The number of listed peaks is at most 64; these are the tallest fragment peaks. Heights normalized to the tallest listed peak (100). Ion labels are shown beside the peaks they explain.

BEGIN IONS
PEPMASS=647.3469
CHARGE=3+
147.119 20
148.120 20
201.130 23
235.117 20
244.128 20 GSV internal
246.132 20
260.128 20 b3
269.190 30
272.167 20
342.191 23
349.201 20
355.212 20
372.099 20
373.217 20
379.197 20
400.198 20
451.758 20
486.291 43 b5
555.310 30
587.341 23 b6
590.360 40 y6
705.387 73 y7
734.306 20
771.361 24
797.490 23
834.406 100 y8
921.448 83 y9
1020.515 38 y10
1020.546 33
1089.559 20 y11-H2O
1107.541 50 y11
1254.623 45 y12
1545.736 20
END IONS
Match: TASLITVFSVSEDGSVLSK, almost certain, 99%
Mods: none
Theoretical neutral mass: 1939.0150 Da
Precursor mass error: +2.0 ppm
Bonds covered: 10 of 18
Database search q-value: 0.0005
Species: Escherichia coli
Observed mass: 1939.019 Da

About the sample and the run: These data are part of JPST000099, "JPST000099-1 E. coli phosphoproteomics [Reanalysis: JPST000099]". Organism of origin: Escherichia coli. The sample: extract: phosphopeptide enrichment. The sample was digested using trypsin. The mass spectrometer was TripleTOF 5600.